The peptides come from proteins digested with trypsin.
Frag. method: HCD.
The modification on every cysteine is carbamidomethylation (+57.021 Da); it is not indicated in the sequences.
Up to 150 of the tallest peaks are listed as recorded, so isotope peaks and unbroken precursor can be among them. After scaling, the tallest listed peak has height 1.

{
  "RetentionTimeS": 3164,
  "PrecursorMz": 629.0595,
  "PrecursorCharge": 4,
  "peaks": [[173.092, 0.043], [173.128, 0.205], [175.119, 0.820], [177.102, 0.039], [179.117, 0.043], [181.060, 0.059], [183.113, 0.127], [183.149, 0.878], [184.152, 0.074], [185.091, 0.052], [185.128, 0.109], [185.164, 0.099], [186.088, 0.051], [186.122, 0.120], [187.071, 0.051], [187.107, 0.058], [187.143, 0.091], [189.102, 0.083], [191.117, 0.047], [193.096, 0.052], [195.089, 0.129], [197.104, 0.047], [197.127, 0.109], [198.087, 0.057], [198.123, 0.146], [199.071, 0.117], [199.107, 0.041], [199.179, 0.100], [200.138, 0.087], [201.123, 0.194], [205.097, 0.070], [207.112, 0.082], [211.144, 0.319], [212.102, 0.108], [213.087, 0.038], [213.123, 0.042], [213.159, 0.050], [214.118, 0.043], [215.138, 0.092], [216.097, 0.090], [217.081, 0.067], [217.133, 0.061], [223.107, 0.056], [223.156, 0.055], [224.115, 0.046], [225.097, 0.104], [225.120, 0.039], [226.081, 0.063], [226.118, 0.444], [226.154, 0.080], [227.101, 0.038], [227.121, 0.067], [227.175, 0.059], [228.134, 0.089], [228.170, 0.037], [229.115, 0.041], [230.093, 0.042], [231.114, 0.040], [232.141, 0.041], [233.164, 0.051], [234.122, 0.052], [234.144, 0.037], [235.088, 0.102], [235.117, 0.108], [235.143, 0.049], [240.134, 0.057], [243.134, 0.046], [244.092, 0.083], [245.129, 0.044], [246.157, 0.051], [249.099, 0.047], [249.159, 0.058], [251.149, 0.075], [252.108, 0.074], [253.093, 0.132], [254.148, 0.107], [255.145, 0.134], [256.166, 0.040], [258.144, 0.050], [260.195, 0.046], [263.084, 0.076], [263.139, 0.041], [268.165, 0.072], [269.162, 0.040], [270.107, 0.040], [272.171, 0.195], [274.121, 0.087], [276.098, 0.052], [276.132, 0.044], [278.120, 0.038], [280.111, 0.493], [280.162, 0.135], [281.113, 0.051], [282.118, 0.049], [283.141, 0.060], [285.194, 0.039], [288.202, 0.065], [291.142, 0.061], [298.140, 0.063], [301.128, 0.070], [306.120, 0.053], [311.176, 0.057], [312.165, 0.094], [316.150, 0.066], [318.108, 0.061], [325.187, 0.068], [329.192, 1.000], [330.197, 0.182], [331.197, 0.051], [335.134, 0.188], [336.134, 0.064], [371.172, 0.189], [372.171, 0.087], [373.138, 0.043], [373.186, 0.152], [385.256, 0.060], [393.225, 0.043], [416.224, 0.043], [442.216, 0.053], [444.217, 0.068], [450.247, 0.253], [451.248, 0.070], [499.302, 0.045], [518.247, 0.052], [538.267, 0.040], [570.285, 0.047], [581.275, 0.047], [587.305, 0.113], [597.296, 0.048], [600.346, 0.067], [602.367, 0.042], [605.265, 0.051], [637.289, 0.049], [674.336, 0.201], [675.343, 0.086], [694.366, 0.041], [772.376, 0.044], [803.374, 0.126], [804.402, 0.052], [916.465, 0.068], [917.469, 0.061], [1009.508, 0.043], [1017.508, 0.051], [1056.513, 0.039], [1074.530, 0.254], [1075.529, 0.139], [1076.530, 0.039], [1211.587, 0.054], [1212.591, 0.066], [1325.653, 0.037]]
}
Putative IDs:
1. GGIPICFPQFANHGTLESHGFAR (prob. 99%)
Modifications: only the fixed ones
Chemical formula: C113H165N33O31S
Error: +0.8 ppm
Backbone bonds with an ion: 14 of 22
Order not shown by the fragments: G1-I3, I5-Q9, F10-N12
Peak identities: 175.119 y1, 1074.530 y10, 450.247 y4, 674.336 y6, 1075.529 y10 M+1, 803.374 y7, 587.305 y5, 228.134 b3, 200.138 a3, 675.343 y6 M+1, 451.248 y4 M+1, 916.465 y8, 325.187 b4, 1212.591 y11 M+1, 917.469 y8 M+1, 1211.587 y11, 246.157 y2, 1017.508 y9, 597.296 y11-18(2+), 570.285 y5-17, 772.376 y14(2+), 393.225 y3, 1056.513 y10-18, 1076.530 y10 M+2